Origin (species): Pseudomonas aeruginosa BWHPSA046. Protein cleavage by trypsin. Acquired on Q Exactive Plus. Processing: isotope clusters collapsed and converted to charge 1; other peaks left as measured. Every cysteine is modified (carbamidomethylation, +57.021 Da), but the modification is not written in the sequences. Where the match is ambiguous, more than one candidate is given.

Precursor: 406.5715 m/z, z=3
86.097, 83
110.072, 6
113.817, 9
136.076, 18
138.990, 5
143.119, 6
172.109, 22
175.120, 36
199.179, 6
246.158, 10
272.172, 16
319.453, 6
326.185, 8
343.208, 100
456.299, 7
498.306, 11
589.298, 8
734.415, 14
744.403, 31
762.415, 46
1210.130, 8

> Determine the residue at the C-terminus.
R (arginine).

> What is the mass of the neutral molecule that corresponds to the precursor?
1216.693 Da, i.e. (m/z − 1.00728) × 3.

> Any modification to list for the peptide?
The answer is no.

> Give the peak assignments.
86.097 = immonium L/I, 136.076 = immonium Y, 172.109 = y3++, 175.120 = y1, 246.158 = y2, 326.185 = y3-NH3, 343.208 = y3, 456.299 = y4, 498.306 = b4, 744.403 = b6-H2O, 762.415 = b6

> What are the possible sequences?
- VRLEYTIPAR (very strong, 99%)

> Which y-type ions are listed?
y1, y2, y3 and y4.

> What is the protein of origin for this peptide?
Large ribosomal subunit assembly factor BipA (typA, A0A072ZK41), residues 437 to 446 (shared; other genes: 1).

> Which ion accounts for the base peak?
mz=343.208; ion=y3; description=the last 3 residues (PAR), charge 1+